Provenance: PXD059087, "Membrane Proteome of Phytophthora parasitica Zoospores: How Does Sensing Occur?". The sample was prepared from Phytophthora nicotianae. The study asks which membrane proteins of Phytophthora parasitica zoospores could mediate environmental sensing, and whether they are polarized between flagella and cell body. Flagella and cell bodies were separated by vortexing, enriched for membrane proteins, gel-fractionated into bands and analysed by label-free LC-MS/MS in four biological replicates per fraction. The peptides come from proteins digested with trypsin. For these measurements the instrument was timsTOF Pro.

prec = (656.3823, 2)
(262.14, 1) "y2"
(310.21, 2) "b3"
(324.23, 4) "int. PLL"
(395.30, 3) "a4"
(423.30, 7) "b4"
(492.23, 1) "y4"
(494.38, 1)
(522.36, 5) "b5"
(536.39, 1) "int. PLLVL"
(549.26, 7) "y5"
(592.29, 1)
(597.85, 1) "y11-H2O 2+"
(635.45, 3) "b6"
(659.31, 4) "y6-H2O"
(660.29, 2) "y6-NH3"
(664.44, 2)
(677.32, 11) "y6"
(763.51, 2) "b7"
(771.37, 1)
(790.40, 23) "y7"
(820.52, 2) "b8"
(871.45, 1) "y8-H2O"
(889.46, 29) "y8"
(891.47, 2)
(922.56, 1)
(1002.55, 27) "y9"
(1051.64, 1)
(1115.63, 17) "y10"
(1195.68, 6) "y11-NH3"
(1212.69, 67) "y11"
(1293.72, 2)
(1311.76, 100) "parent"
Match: VPLLVLQGTEDK - confident, 99%
Mods: none; Calculated monoisotopic mass: 1310.7446 Da; Precursor error: +4.2 ppm; Explained intensity: 97%; Order not shown by the fragments: T9-E10, D11-K12